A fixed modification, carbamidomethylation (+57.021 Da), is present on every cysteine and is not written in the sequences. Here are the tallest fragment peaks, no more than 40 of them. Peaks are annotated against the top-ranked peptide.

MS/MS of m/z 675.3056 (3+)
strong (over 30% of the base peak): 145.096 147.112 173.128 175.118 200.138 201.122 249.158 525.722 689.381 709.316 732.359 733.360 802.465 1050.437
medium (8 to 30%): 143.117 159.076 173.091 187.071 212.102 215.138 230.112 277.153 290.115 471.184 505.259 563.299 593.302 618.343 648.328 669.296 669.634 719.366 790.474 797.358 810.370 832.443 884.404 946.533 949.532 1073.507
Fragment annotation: y1 +R at 175.12, y5 at 709.32, y8 +PED at 1050.44, y8^2 at 525.72, y13^2 at 810.37, a2 at 230.11, precursor-H2O^3 at 669.30, precursor-NH3^3 at 669.63
Likeliest peptide: QEFTAFLHPEDHEHMR (very likely)
Calculated monoisotopic mass: 2022.9006 Da
Precursor mass error: -2.8 ppm
Bonds covered: 4 of 15
Protein match: Calumenin a (CALU, A0A671UDV4)
Protein positions: 174-189
Species: Sparus aurata
Neutral mass: 2022.895 Da

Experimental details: Sample origin: Sparus aurata. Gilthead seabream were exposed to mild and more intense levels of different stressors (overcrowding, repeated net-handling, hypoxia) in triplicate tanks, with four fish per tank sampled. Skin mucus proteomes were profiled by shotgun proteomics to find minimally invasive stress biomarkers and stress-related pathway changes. Proteolytic enzyme: trypsin. Spectra were acquired on Q Exactive.